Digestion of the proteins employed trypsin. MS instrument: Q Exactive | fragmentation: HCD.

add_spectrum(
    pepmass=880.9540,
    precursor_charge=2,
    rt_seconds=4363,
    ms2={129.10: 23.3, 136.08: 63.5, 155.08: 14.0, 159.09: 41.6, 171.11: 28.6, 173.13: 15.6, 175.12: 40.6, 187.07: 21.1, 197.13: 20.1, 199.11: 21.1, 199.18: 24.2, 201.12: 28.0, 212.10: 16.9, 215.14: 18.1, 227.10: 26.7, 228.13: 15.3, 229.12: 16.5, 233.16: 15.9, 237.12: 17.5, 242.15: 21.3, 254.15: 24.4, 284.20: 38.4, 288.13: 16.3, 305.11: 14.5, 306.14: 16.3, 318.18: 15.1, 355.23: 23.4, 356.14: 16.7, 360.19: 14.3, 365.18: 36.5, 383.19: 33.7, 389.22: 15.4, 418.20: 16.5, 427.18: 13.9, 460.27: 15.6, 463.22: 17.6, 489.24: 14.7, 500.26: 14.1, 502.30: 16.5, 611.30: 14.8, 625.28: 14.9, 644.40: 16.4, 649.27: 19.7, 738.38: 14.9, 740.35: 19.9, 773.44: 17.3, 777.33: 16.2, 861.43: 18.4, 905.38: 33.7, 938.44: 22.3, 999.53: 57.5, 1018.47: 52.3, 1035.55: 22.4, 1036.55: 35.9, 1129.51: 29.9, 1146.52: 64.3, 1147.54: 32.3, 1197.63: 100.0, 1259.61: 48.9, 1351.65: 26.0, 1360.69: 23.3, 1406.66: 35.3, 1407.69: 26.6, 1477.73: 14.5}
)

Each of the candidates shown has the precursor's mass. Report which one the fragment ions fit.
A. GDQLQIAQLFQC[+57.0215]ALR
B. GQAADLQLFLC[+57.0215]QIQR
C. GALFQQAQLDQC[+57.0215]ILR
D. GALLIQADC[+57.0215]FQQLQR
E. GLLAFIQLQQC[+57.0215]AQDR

The answer is E.

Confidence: firm, 99%
Marked peaks:
171.11,b2
175.12,y1
284.20,b3
355.23,b4
389.22,internal-FIQ
418.20,y3
489.24,y4
502.30,b5
649.27,y5
777.33,y6
905.38,y7
1018.47,y8
1129.51,y9-NH3
1146.52,y9
1259.61,y10
1406.66,y11
1477.73,y12